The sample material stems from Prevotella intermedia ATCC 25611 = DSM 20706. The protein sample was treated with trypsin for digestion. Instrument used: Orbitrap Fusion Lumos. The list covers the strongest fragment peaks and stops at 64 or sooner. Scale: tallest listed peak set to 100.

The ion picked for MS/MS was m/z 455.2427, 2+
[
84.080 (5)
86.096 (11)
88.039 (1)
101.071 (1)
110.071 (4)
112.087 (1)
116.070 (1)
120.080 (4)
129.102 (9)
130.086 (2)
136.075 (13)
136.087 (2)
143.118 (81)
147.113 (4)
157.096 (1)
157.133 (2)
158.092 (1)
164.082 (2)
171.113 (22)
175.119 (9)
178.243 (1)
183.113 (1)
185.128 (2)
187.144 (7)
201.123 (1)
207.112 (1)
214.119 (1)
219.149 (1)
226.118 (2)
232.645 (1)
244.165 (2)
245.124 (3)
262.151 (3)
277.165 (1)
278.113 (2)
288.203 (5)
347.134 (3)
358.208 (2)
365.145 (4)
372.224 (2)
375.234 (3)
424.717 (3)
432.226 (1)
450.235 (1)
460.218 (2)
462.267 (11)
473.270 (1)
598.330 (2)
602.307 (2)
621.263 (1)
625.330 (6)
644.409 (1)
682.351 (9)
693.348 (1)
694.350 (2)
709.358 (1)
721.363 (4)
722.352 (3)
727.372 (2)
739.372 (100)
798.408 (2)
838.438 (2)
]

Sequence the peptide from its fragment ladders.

For precursor m/z 455.2427 and charge 2+: neutral mass 908.471 Da.

The y series goes from the C-terminus, and its starting value is water plus a proton (19.018):
y1 175.119: +156.101 = R
y2 262.151: +87.032 = S
y3 375.234: +113.083 = L/I
y4 462.267: +87.033 = S
y5 625.330: +163.063 = Y
y6 682.351: +57.021 = G
y7 739.372: +57.021 = G
y8 838.438: +99.066 = V
Subtracting the last y ion from MH+: 71.04 = A

The peptide comes out as AVGGYSISR, calculated mass 908.472 Da. The steps do not tell L from I, so the letters chosen there are not shown by the ladders.

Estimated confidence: 0.99
Peaks accounted for: 175.119 y1+ +R, 262.151 y2+ +S, 375.234 y3+ +I, 462.267 y4+ +S, 625.330 y5+ +Y, 682.351 y6+ +G, 739.372 y7+ +G, 838.438 y8+ +V, 171.113 b2+ +AV, 158.092 y1-NH3+, 245.124 y2-NH3+, 358.208 y3-NH3+, 721.363 y7-H2O+, 722.352 y7-NH3+, 143.118 a2+, 129.102 int(VG-CO), 157.096 int(VG), 183.113 int(SI-H2O), 201.123 int(SI), 214.119 int(VGG), 278.113 int(GGY), 365.145 int(GGYS), 86.096 imm. L/I, 112.087 imm. R-NH3, 136.075 imm. Y